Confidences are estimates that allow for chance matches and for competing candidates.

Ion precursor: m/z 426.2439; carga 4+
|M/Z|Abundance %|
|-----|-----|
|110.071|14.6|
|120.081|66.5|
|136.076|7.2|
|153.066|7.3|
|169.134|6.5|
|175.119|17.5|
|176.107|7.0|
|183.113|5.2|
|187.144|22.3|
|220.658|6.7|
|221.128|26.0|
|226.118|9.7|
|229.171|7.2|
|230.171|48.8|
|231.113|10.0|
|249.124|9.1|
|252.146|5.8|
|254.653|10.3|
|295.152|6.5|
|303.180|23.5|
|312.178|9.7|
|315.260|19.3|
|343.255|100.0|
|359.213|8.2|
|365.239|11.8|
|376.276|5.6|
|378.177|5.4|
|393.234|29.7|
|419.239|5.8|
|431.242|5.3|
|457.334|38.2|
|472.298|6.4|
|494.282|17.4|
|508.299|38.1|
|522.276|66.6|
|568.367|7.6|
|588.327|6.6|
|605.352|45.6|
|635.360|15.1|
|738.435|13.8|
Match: (+229.16)-YEITFTLPPVHR [high]
Modified residues: a TMT 6/10/11-plex tag on the N-terminus | Formula: C78[13C]4H125N18[15N]O20 | Calculated mass: 1700.9453 Da | Backbone bonds with an ion: 7 of 11 | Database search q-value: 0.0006 | From protein: Adipose-secreted signaling protein (ADISSP, Q9GZN8) | Residues: 64-75 | Taxon: Homo sapiens | Residues whose order the peaks leave open: T4-L7, P9-V10
Assigned peaks:
175.12: y1
312.18: y2
508.30: y4
254.65: y4^2+
605.35: y5
303.18: y5^2+
393.23: b1
522.28: b2
635.36: b3
295.15: y2-NH3
588.33: y5-NH3
365.24: a1
494.28: a2
221.13: internal TF-CO
231.11: internal TF-H2O
249.12: internal TF
431.24: internal PPVH
110.07: imm H
120.08: imm F
136.08: imm Y
230.17: cleaved tag

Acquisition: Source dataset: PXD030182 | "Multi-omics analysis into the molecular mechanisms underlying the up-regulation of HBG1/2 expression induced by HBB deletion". The sample was prepared from Homo sapiens. FASP trypsin digestion, 6-plex TMT labelling, HPLC peptide fractionation, TiO2 phosphopeptide enrichment; nano-LC (EASY-nLC 1000) C18 gradient with formic acid/acetonitrile, Orbitrap Exploris 480, DDA top-15 HCD. Sample conditions: strain: HUDEP2; material: cells; mixed conditions: wild type and HBB knockout. The proteins underwent trypsin digestion. The peptide ions were fragmented by HCD.